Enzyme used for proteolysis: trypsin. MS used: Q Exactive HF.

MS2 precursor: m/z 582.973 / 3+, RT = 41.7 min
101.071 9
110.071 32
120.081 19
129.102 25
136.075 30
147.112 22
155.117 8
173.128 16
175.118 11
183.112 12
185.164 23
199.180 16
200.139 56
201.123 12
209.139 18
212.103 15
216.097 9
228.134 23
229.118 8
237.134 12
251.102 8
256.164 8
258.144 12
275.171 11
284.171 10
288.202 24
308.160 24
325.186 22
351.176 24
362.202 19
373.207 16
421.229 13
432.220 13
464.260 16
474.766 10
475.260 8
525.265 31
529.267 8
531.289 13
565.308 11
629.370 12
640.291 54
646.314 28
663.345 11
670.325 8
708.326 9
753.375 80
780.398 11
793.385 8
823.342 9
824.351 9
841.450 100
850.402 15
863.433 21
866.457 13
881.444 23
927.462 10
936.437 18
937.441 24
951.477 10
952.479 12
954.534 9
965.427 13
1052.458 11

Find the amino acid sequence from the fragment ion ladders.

At charge 3+, a precursor m/z of 582.973 gives a neutral mass of 1745.897 Da.

y series, read from the C-terminus, beginning at water plus a proton (19.018):
y1 147.112: +128.094 = K
y2 275.171: +128.059 = Q
y3 362.202: +87.031 = S
y4 525.265: +163.063 = Y
y5 640.291: +115.026 = D
y6 753.375: +113.084 = L/I
y7 866.457: +113.082 = L/I
From the final y ion to the full peptide (MH+): 880.45 = a gap of unknown composition

The b ladder begins at 1.007 (a proton) and is read from the N-terminus:
b? 351.176: +350.169 = a gap of unknown composition
b? 464.260: +113.084 = L/I
b? 565.308: +101.048 = T
b? 780.398: +215.090 = a gap that may be N + T, or Q + S (this step gives no order)
b? 881.444: +101.046 = T

So far the sequence reads [350.169 Da]LT[215.090 Da]TLLDYSQK, with masses in place of the unread parts. Mass does not tell L from I, so L stands for either.

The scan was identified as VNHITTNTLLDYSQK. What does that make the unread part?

VNH weighs 350.170, for the gap of 350.169.
TN weighs 215.091, for the gap of 215.090.
The peptide's calculated mass is 1745.895 Da.

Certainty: very strong, 99%
Matched peaks: y1 = 147.112, y2 = 275.171, y3 = 362.202, y4 = 525.265, y5 = 640.291, y6 = 753.375, y7 = 866.457, b3 = 351.176, b4 = 464.260, b5 = 565.308, b7 = 780.398, b8 = 881.444, y1-H2O = 129.102, y2-NH3 = 258.144, b8-H2O = 863.433, b8-H2O^2 = 432.220, imm. Q = 101.071, imm. H = 110.071, imm. Y = 136.075
Apparently also in the isolation window: NPLPDVQNIR, charge 2, m/z 583.32; its peaks: y1 = 175.118, b2 = 212.103, y2 = 288.202, b3 = 325.186, y5 = 629.370, y7 = 841.450, y8 = 954.534